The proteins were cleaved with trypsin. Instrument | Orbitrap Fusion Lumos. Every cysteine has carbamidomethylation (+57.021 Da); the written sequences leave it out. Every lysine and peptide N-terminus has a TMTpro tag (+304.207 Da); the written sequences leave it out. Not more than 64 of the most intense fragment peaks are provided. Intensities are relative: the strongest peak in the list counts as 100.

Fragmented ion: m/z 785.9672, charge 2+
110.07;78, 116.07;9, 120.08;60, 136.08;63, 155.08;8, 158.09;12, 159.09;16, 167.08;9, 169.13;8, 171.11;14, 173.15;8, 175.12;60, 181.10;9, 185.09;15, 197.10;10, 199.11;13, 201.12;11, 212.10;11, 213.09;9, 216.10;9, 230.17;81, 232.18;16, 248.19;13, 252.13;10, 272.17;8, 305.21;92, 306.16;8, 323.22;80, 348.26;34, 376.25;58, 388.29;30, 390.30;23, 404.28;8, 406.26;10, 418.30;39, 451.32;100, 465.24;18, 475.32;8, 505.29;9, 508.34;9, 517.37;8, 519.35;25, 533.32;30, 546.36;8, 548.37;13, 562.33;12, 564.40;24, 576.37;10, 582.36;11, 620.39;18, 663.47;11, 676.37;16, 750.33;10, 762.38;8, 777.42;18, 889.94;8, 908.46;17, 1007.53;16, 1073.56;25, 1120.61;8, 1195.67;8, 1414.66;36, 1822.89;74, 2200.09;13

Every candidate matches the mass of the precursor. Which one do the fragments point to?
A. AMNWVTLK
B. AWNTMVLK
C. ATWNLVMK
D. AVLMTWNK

The answer is B, AWNTMVLK.

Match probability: 99%
Marked peaks:
- 159.09: imm. W
- 305.21: cleaved tag
- 348.26: a1
- 376.25: b1
- 451.32: y1
- 562.33: b2
- 564.40: y2
- 663.47: y3
- 676.37: b3
- 777.42: b4
- 908.46: b5
- 1007.53: b6
- 1120.61: b7
- 1195.67: y7